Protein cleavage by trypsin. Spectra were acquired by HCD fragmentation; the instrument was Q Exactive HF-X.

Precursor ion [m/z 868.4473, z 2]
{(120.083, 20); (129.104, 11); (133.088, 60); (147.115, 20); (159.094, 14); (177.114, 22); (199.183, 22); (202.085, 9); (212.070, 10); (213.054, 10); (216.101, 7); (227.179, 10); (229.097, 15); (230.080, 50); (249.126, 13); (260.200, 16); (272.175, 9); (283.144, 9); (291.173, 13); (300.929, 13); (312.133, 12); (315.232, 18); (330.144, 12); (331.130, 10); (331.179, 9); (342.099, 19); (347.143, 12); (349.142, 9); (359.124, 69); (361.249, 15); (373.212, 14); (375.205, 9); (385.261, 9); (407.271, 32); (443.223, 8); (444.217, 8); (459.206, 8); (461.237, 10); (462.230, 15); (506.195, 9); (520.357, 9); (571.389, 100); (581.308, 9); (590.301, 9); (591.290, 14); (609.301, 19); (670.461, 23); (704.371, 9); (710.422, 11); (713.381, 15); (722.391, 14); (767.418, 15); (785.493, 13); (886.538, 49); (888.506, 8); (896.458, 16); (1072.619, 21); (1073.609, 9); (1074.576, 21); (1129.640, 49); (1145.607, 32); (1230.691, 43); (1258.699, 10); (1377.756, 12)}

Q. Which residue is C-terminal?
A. Lysine, K.

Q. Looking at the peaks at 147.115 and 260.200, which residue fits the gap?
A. The residue mass of leucine or isoleucine (L/I) is 113.084, which matches the gap of 113.085.

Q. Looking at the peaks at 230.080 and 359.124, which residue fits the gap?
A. It works out to 129.044, which fits glutamate (E) (residue mass 129.043).

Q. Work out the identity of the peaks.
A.
147.115 → y1 +K
260.200 → y2 +L
361.249 → y3 +T
571.389 → y5 +PL
670.461 → y6 +V
785.493 → y7 +D
886.538 → y8 +T
1072.619 → y9 +W
1129.640 → y10 +G
1230.691 → y11 +T
1377.756 → y12 +F
230.080 → b2 +DN
359.124 → b3 +E
506.195 → b4 +F
129.104 → y1-H2O
212.070 → b2-H2O
213.054 → b2-NH3
342.099 → b3-NH3
202.085 → a2
331.130 → a3
249.126 → FT internal
120.083 → imm(F)
159.094 → imm(W)

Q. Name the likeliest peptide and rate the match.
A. DNEFTGWTDVPLTLK
Confidence: 90%
Probable second peptide in the scan: NNTFIAGELQFDLPR (2+), giving b2 229.097, y2 272.175, b3 330.144, y3 385.261, b5 590.301, y7 888.506, y9 1074.576, y10 1145.607, y11 1258.699